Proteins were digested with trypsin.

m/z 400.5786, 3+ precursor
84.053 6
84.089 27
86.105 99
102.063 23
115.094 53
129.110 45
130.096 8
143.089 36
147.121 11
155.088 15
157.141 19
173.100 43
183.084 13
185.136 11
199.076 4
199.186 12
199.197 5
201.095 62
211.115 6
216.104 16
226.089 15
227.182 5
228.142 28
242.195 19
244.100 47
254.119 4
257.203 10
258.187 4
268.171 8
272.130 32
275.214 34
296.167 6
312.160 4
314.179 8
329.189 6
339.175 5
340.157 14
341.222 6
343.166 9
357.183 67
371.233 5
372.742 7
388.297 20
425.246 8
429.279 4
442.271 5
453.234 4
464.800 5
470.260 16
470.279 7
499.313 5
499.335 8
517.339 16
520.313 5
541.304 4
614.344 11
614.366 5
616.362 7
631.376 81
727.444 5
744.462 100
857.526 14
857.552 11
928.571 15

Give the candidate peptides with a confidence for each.
1) AAEAIINELKK (confidence 99%)

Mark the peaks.
275.214 → y2+
388.297 → y3+
517.339 → y4+
631.376 → y5+
744.462 → y6+
372.742 → y6++
857.552 → y7+
429.279 → y7++
928.571 → y8+
464.800 → y8++
272.130 → b3+
343.166 → b4+
258.187 → y2-NH3+
499.335 → y4-H2O+
614.344 → y5-NH3+
727.444 → y6-NH3+
520.313 → y9-H2O++
254.119 → b3-H2O+
341.222 → int IIN
371.233 → int ELK

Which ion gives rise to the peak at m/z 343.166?
Peak at m/z 343.166, assigned b4+: the first 4 residues (AAEA), charge 1+.

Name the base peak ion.
That's y6+ at m/z 744.462, in other words the last 6 residues (INELKK), charge 1+.

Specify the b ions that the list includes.
b3 and b4.

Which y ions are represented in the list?
y2, y3, y4, y5, y6, y7 and y8.